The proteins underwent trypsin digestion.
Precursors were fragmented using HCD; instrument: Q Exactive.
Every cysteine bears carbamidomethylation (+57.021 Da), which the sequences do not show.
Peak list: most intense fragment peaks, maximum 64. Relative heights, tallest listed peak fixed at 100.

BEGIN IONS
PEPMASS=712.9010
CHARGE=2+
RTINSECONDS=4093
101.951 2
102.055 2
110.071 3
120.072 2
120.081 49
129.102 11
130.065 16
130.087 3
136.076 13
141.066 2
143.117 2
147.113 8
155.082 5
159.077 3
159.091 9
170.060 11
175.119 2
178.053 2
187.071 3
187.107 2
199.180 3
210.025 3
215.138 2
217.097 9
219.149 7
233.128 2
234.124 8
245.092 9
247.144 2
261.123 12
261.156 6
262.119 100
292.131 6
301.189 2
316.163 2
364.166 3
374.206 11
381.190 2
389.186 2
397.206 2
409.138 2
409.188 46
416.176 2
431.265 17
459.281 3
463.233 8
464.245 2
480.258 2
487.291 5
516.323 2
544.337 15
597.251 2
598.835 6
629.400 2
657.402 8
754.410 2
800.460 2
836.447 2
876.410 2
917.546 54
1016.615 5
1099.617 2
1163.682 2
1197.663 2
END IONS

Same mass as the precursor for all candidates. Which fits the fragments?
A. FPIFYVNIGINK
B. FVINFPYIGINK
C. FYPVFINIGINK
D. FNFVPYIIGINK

Selected: D, FNFVPYIIGINK. The number of matched b and y ions is 4 for A, 5 for B, 4 for C and 9 for D.

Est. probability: 0.99
Ions assigned:
m/z 120.08: imm. F
m/z 129.10: y1-H2O
m/z 130.09: y1-NH3
m/z 136.08: imm. Y
m/z 147.11: y1
m/z 219.15: int. FV-CO
m/z 233.13: int. PY-CO
m/z 234.12: a2
m/z 245.09: b2-NH3
m/z 247.14: int. FV
m/z 261.12: int. PY
m/z 261.16: y2
m/z 262.12: b2
m/z 374.21: int. PYI
m/z 381.19: a3
m/z 409.19: b3
m/z 431.27: y4
m/z 459.28: y8²⁺
m/z 487.29: int. PYII
m/z 657.40: int. PYIIGI
m/z 917.55: y8
m/z 1016.62: y9
m/z 1163.68: y10